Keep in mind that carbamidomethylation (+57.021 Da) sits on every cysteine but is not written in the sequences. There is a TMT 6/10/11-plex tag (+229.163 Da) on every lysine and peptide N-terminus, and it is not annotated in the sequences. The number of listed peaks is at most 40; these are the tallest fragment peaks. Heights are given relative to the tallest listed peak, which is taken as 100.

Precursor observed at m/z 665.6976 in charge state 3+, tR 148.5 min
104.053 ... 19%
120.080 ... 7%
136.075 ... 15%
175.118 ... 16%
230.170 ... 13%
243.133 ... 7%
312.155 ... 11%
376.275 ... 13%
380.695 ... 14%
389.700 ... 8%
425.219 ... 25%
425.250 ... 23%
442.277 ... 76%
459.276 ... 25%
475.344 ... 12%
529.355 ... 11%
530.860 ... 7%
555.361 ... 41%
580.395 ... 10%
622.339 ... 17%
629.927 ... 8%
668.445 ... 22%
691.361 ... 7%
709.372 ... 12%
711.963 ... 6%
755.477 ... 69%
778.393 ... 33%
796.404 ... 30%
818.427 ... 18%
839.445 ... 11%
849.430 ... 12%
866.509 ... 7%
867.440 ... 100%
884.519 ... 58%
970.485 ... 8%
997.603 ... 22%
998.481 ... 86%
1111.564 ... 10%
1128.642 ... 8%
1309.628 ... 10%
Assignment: TQYSSAMLESLLPGIR [confident, 99%]
Modifications: only the fixed ones; Elemental formula: C85[13C]4H148N21[15N]O27S; Calculated mass: 1994.0710 Da; Bond coverage: 12 of 15; Protein: Aminopeptidase (NPEPPS, A0ABI7XWW4); Protein's organism: Felis catus; Neutral mass: 1994.071 Da; Order not fixed by the main ion series: T1-Q2, P13-I15
Ions assigned: y1 +R 175.118, y4 +PGI 442.277, y5 +L 555.361, y6 +L 668.445, y7 +S 755.477, y8 +E 884.519, y9 +L 997.603, y10 +M 1128.642, b2 +TQ 459.276, b3 +Y 622.339, b4 +S 709.372, b5 +S 796.404, b6 +A 867.440, b7 +M 998.481, b8 +L 1111.564, y4-NH3 425.250, y8-H2O 866.509, b4-H2O 691.361, b5-H2O 778.393, b6-H2O 849.430, b10-H2O 1309.628, a6 839.445, a7 970.485, int LE 243.133, imm M 104.053, imm Y 136.075, intact tag 230.170

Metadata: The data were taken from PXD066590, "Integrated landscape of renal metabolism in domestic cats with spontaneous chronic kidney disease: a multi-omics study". Sample from Felis catus. Conditions of this sample: material: kidney medulla. Proteins were digested with trypsin. Recorded on Orbitrap Fusion Lumos.